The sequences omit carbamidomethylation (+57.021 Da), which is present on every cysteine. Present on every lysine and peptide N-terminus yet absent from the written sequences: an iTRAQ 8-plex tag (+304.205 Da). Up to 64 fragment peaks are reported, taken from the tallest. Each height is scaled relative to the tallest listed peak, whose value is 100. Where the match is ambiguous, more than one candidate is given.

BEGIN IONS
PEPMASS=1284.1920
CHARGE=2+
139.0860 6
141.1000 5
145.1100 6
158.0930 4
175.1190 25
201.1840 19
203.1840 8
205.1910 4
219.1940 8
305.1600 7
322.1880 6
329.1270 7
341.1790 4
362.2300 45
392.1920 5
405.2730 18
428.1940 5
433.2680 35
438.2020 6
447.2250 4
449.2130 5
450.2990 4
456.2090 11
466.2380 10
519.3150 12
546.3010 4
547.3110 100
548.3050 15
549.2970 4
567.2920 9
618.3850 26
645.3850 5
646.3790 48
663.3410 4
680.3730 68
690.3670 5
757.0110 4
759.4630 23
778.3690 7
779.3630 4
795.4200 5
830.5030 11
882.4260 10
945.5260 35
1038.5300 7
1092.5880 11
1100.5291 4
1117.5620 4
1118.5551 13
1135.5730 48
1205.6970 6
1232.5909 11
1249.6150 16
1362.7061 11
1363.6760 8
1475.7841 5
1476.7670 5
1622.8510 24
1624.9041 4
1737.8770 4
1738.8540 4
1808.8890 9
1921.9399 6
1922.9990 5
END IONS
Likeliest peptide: GANVLADFLLNPGVSDLTGSFR (confidence 99%)
Matched intensity: 82%
Bond coverage: 18 of 21
From protein: Dolichol-phosphate mannosyltransferase subunit 1 (PTTT1_LOCUS54530, A0A8J9SJG5)
Position in protein: 143-164
Species: Phaeodactylum tricornutum
Peak labels: [(158.0930, "y1-NH3"), (175.1190, "y1"), (305.1600, "y2-NH3"), (322.1880, "y2"), (341.1790, "PGVS internal"), (362.2300, "b1"), (392.1920, "y3-NH3"), (405.2730, "a2"), (433.2680, "b2"), (447.2250, "LADF internal"), (449.2130, "y4-NH3"), (456.2090, "PGVSD internal"), (466.2380, "y4"), (519.3150, "a3"), (547.3110, "b3"), (567.2920, "y5"), (618.3850, "a4"), (646.3790, "b4"), (663.3410, "y6-NH3"), (680.3730, "y6"), (759.4630, "b5"), (778.3690, "y7-NH3"), (830.5030, "b6"), (882.4260, "y8"), (945.5260, "b7"), (1038.5300, "y10"), (1092.5880, "b8"), (1117.5620, "y11-H2O"), (1118.5551, "y11-NH3"), (1135.5730, "y11"), (1205.6970, "b9"), (1232.5909, "y12-NH3"), (1249.6150, "y12"), (1362.7061, "y13"), (1475.7841, "y14"), (1622.8510, "y15"), (1737.8770, "y16"), (1808.8890, "y17")]

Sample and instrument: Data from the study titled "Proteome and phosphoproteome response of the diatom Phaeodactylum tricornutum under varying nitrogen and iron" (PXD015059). The sample was sourced from Phaeodactylum tricornutum. Experimental condition: material: cells. Protease used: trypsin. These spectra were measured on LTQ Orbitrap Velos.